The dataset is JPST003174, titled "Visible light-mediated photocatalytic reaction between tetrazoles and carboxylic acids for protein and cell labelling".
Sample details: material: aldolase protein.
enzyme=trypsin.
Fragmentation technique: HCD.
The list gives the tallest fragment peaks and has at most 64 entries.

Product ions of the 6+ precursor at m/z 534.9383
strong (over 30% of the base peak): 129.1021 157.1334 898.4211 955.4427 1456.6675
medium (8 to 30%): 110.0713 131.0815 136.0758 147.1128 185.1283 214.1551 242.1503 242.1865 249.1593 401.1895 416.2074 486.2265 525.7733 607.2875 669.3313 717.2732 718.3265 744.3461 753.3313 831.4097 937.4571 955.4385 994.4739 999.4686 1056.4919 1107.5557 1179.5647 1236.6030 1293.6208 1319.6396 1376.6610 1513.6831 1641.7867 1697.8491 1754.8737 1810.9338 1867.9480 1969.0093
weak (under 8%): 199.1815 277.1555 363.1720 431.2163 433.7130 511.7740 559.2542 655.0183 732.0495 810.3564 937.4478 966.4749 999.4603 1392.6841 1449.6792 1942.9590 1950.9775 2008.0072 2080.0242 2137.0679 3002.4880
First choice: ALSDH[+57.0215]HIYLEGTLLKPNM[+15.9949]VTPGHAC[+57.0215]TQK 0.25; else ALSDHH[+57.0215]IYLEGTLLKPNM[+15.9949]VTPGHAC[+57.0215]TQK 0.25; else [+57.0215]-ALSDHHIYLEGTLLKPNM[+15.9949]VTPGHAC[+57.0215]TQK 0.15; else ALSD[+57.0215]HHIYLEGTLLKPNM[+15.9949]VTPGHAC[+57.0215]TQK 0.05
Precursor neutral mass: 3203.586 Da
Annotation for the first candidate: 110.07 = immonium H, 129.10 = y1-H2O+, 136.08 = immonium Y, 147.11 = y1+, 157.13 = a2+, 185.13 = b2+, 242.19 = LK internal, 249.16 = IY-CO internal, 277.16 = IY internal, 401.19 = y7++, 416.21 = b7++, 486.23 = y13+++, 559.25 = PNM[+15.9949]VT internal, 607.29 = y5+, 718.33 = b6+, 744.35 = y6+, 831.41 = b7+, 898.42 = y8+, 966.47 = a8+, 994.47 = b8+, 999.47 = y9+, 1107.56 = b9+, 1236.60 = b10+, 1293.62 = b11+, 1376.66 = b12-H2O+, 1456.67 = y13+, 1697.85 = y15+, 1810.93 = y16+, 1950.98 = y18-H2O+, 1969.01 = y18+, 2080.02 = y19-H2O+